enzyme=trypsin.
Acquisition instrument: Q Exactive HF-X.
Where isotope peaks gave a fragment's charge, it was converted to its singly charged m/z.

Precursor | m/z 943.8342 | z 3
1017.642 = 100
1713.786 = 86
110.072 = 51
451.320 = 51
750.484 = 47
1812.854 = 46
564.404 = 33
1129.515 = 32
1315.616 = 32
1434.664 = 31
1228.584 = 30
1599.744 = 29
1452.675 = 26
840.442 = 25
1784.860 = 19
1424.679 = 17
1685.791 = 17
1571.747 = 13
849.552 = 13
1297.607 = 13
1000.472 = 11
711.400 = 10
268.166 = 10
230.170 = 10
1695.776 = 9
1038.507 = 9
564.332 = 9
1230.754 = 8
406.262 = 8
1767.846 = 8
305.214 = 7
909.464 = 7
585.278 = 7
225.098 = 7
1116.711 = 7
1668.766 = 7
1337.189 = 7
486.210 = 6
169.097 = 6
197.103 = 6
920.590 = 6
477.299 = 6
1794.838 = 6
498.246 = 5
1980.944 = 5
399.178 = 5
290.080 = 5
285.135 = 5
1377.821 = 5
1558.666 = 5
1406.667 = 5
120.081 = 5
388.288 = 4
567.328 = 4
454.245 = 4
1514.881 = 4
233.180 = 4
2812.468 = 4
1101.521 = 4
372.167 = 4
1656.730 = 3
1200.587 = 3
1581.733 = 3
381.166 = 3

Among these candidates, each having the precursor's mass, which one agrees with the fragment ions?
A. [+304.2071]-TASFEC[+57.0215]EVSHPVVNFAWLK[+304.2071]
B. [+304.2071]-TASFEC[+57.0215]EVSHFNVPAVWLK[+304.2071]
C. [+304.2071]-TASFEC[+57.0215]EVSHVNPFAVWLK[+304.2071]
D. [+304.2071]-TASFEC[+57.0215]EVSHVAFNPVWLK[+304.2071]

Option: B; peptide: [+304.2071]-TASFEC[+57.0215]EVSHFNVPAVWLK[+304.2071]. How many b and y ions does each candidate match? 15 for A, 24 for B, 18 for C and 17 for D.

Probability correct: 99%
Peak annotations:
ion	m/z
immonium H	110.072
immonium F	120.081
int PA	169.097
int SH-CO	197.103
int SH	225.098
int VPA	268.166
int HF	285.135
int EC[+57.0215]	290.080
whole tag	305.214
int SHF	372.167
int HFN	399.178
b1+	406.262
y1+	451.320
int PAVW	454.245
b2+	477.299
int SHFN	486.210
int HFNV	498.246
b3+	564.332
y2+	564.404
int PAVWL	567.328
b4+	711.400
y3+	750.484
b5+	840.442
y4+	849.552
y5+	920.590
b6+	1000.472
y6+	1017.642
a7+	1101.521
y7+	1116.711
b7+	1129.515
a8+	1200.587
b8+	1228.584
y8+	1230.754
b9-H2O+	1297.607
b9+	1315.616
y9+	1377.821
a10+	1424.679
b10-H2O+	1434.664
b10+	1452.675
y10+	1514.881
a11+	1571.747
b11-H2O+	1581.733
b11+	1599.744
a12+	1685.791
b12-H2O+	1695.776
b12+	1713.786
a13+	1784.860
b13-H2O+	1794.838
b13+	1812.854
b15+	1980.944